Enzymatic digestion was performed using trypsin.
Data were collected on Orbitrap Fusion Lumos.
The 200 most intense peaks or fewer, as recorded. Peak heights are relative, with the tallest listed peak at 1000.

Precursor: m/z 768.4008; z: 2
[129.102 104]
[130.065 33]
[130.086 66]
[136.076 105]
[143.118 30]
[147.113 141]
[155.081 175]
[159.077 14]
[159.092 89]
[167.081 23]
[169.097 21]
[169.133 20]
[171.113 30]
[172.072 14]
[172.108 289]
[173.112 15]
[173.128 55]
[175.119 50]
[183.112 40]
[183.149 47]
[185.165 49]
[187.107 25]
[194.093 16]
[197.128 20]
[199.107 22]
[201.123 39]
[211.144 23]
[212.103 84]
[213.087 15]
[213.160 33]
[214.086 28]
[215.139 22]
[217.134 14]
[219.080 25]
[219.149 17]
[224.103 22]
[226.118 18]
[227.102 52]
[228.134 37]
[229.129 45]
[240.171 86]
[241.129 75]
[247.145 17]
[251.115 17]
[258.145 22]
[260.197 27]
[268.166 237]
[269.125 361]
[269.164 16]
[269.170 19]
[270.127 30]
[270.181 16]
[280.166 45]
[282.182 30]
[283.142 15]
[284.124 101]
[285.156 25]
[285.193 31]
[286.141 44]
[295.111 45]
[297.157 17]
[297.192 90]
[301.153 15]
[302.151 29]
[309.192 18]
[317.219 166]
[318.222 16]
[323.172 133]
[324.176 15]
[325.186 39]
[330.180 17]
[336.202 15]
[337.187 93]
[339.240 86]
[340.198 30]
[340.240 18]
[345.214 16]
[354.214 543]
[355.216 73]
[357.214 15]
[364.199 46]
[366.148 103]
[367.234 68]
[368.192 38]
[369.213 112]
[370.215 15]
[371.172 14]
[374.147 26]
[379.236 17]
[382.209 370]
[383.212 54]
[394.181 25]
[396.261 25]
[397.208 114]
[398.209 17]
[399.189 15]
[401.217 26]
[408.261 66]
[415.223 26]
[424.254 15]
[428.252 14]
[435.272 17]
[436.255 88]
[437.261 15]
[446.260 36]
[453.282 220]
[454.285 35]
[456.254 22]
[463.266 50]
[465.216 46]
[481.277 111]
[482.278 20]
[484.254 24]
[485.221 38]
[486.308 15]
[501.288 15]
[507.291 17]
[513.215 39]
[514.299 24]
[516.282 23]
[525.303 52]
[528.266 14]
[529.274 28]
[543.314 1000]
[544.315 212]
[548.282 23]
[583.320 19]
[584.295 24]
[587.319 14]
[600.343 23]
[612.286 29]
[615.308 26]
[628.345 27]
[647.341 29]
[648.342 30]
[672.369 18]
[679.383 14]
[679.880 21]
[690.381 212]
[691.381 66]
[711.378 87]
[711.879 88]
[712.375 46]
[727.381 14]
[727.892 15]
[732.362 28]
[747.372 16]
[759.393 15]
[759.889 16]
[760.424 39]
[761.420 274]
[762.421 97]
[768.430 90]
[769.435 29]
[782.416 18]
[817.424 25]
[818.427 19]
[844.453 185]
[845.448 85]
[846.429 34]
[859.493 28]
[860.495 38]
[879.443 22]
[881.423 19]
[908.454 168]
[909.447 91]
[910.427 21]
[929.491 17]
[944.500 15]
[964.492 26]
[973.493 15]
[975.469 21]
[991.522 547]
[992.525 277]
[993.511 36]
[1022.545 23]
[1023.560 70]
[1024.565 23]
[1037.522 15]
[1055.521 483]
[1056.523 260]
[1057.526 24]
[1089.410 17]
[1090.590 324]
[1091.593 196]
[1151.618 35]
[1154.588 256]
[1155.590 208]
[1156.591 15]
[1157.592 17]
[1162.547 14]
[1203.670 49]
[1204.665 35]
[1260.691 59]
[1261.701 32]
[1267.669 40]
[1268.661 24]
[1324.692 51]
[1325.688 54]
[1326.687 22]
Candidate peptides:
1) GGPGLVFM(ox)AFPEGIK - 0.99
Monoisotopic mass: 1534.7854 Da
Intensity explained: 72%
Bond coverage: 13 of 14
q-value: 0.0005
Order not shown by the fragments: none
Assigned peaks: y5 543.314 | y9-CH4SO 991.522 | a5 354.214 | y9 1055.521 | b5 382.209 | b4 269.125 | y10-CH4SO 1090.590 | y9-CH4SO iso1 992.525 | y7 761.420 | y9 iso1 1056.523 | y10 1154.588 | PGL internal 268.166 | a6 453.282 | y6 690.381 | y5 iso1 544.315 | b12-CH4SO 1155.590 | y10-CH4SO iso1 1091.593 | y8-CH4SO 844.453 | GP internal 155.081 | y8 908.454 | y3 317.219 | y1 147.113 | PEGI internal 397.208 | b6 481.277 | y1-H2O 129.102 | FM(ox)A internal 366.148 | PEG internal 284.124 | y7 iso1 762.421 | y13^2+ iso1 711.879 | y13^2+ 711.378 | b3 212.103 | a4 241.129 | a5 iso1 355.216 | PGLV internal 367.234 | y6 iso1 691.381 | y1-NH3 130.086 | y12-CH4SO 1260.691 | b5 iso1 383.212 | b14-CH4SO 1325.688 | y5-H2O 525.303 | PE internal 227.102 | y12 1324.692 | b6-H2O 463.266 | y11-CH4SO 1203.670 | LV-CO internal 185.165 | b5-H2O 364.199 | VFM(ox)A internal 465.216 | y13^2+ iso2 712.375 | FM(ox) internal 295.111 | y11 1267.669 | GPGL internal 325.186 | FM(ox)AF internal 513.215 | y4 446.260 | a6 iso1 454.285 | y11-CH4SO iso1 1204.665 | LV internal 213.160 | y12-CH4SO iso1 1261.701 | GL internal 171.113 | b4 iso1 270.127 | GL-CO internal 143.118 | y2 260.197 | b7 628.345 | VFM(ox) internal 394.181 | M(ox)A internal 219.080 | y11 iso1 1268.661 | y9 iso2 1057.526 | PGLVF internal 514.299 | b14-CH4SO iso1 1326.687 | PE-CO internal 199.107 | y13-CH4SO^2+ iso1 679.880 | b10-H2O 975.469 | b6 iso1 482.278 | PGL internal iso1 269.170 | y6-H2O 672.369 | b9-CH4SO 782.416 | PEGI internal iso1 398.209 | b10-CH4SO 929.491 | b4-H2O 251.115 | VF internal 247.145 | b12-CH4SO iso2 1157.592 | VF-CO internal 219.149 | b3-H2O 194.093 | y3 iso1 318.222 | GLV internal 270.181 | precursor-NH3^2+ 759.889 | precursor-H2O^2+ 759.393 | y9-H2O 1037.522 | b12-CH4SO iso1 1156.591 | y4-H2O 428.252 | y9^2+ 528.266 | y13-CH4SO^2+ 679.383